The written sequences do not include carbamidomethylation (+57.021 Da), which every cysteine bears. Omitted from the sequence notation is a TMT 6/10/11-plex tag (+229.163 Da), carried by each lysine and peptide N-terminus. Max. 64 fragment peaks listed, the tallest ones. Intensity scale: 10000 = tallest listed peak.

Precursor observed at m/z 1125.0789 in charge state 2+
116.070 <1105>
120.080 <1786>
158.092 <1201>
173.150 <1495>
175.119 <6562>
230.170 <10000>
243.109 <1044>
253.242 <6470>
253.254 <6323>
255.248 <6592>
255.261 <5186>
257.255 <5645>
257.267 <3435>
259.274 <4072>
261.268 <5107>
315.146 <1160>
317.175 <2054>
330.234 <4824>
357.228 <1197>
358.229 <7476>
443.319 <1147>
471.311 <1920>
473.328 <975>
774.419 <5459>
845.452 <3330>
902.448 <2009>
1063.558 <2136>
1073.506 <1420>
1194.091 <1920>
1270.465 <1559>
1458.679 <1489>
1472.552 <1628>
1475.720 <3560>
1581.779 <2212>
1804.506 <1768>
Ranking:
1. QITSDAFALGNAWQVQDR: 90%
Chemical formula: C96[13C]4H154N27[15N]O31
Calculated mass: 2248.1439 Da
Explained intensity: 47%
Observed mass: 2248.143 Da
Residues whose order the peaks leave open: T3-D5, F7-A8, G10-N11, A12-D17
Assignments:
* 120.08 = immonium F
* 158.09 = y(1)-17
* 175.12 = y(1)
* 230.17 = intact tag
* 243.11 = internal-GNA
* 330.23 = a(1)
* 358.23 = b(1)
* 443.32 = a(2)
* 471.31 = b(2)
* 774.42 = b(5)
* 845.45 = b(6)
* 902.45 = y(7)
* 1063.56 = b(8)
* 1073.51 = y(9)
* 1475.72 = y(13)

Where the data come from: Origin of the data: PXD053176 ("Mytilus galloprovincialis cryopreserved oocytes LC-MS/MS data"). Sample source (organism): Mytilus galloprovincialis. The sample: material: oocytes; multiplexed conditions: seawater control, DMSO 1.5 M, ethylene glycol 1.5 M, each cryoprotectant with flash freezing or monitored slow freezing; fraction: 7. Proteins were subjected to digestion with trypsin. The measurements were made on LTQ Orbitrap Elite.